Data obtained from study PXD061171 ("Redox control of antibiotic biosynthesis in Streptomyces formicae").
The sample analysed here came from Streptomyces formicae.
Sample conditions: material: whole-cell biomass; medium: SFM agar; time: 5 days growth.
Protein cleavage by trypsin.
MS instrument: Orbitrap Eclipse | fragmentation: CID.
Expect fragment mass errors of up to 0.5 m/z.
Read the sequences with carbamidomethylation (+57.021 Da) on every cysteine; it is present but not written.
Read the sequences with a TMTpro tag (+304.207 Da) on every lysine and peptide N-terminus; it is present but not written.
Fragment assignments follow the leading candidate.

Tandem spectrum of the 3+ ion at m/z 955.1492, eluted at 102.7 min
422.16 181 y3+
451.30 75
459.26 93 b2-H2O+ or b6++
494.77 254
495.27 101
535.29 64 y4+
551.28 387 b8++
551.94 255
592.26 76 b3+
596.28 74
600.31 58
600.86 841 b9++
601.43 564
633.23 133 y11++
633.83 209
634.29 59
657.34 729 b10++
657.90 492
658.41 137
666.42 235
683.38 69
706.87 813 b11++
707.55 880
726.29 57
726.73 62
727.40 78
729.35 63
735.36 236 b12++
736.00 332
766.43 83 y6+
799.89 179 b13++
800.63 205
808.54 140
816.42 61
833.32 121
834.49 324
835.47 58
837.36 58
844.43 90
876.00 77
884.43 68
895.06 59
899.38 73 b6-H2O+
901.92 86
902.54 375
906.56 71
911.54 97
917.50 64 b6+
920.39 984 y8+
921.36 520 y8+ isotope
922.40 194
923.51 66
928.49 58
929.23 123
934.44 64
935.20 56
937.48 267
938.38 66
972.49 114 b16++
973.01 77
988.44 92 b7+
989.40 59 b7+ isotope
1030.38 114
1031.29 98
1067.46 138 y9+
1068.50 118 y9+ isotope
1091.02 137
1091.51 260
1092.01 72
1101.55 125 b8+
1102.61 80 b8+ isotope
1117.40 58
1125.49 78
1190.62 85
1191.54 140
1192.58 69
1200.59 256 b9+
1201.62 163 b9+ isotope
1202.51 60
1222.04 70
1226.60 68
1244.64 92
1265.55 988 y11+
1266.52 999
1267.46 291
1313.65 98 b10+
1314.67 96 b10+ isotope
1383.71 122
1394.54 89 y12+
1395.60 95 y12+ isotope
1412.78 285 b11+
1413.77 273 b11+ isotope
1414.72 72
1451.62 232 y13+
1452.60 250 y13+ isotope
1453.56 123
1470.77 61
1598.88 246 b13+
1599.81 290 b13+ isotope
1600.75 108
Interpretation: DGDPLDALVLVGEPTFPGCAISCR
Estimated probability: 0.99
Also possible: none in contention
Mods: only the fixed ones; Intensity explained: 49%; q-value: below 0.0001; Protein: Inorganic pyrophosphatase (ppa, A0A291QC16); Protein positions: 55-78; Organism: Streptomyces formicae; Observed mass: 2862.426 Da